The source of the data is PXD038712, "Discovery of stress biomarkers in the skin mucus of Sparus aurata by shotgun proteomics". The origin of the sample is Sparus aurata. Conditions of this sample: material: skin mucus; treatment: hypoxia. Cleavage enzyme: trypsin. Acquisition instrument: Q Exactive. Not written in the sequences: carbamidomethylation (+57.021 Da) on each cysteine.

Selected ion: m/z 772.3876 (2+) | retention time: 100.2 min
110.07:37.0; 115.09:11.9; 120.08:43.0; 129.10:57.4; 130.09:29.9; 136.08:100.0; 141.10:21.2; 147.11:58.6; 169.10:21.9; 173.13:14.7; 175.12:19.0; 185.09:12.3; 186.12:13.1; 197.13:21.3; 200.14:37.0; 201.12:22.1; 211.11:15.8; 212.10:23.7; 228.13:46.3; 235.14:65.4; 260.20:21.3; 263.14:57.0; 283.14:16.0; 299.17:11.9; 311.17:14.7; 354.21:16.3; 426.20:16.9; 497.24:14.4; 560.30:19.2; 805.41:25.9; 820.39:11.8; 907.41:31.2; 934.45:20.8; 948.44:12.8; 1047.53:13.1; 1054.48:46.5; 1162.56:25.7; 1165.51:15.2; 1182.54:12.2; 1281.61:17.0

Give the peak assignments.
y1: 147.11
y2: 260.20
y7: 805.41
y8: 934.45
y9: 1047.53
y10: 1162.56
b2: 169.10
b3: 283.14
b5: 497.24
y1-H2O: 129.10
y1-NH3: 130.09
a2: 141.10
internal PNV: 311.17
internal PNVD: 426.20
imm(F): 120.08

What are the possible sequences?
APNVDIEGPEFDIK (confidence 99%)

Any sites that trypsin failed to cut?
Missed cleavages: none.

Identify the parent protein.
AHNAK nucleoprotein (AHNAK, A0A671VWS5), residues 2674 to 2687.